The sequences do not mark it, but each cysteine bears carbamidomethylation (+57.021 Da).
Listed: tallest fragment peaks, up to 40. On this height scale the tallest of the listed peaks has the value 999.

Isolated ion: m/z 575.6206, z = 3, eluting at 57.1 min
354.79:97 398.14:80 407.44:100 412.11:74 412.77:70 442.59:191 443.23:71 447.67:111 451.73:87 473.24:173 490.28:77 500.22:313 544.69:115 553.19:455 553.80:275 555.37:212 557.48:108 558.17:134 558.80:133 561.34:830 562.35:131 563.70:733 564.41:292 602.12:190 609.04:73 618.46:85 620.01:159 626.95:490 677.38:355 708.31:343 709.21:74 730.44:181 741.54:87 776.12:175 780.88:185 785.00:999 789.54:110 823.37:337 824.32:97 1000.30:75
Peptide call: [Carbamyl]-LSQTFPNADFAEITK
Posterior probability: 80%
Peak labels: y4 = 490.28 | y5 +A = 561.34 | y6 +F = 708.31 | y6++ = 354.79 | y7 +D = 823.37 | y7++ = 412.11 | y8++ +A = 447.67 | y10++ +PN = 553.19 | y11++ +F = 626.95 | y12++ +T = 677.38 | y13++ +Q = 741.54 | y14++ +S = 785.00 | b4 = 473.24 | b8++ = 451.73 | b9-NH3 = 1000.30 | b9-H2O++ = 500.22 | b13-H2O++ = 730.44 | b14-H2O++ = 780.88 | y5 iso1 = 562.35 | y6 iso1 = 709.21 | y7 iso1 = 824.32

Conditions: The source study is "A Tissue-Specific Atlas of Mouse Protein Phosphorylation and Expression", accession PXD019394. Sample origin: Mus musculus. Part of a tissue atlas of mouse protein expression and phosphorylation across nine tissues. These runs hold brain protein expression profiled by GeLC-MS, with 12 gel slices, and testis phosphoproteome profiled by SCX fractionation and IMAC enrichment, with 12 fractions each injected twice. Conditions of this sample: run type: fraction series; material: testis; extract: phosphopeptides, SCX-IMAC enrichment; fraction: 2. The protease used was trypsin. The instrument in this experiment was LTQ Orbitrap; ions were fragmented by CID. Fragment masses are of low resolution, good to about 0.5 m/z.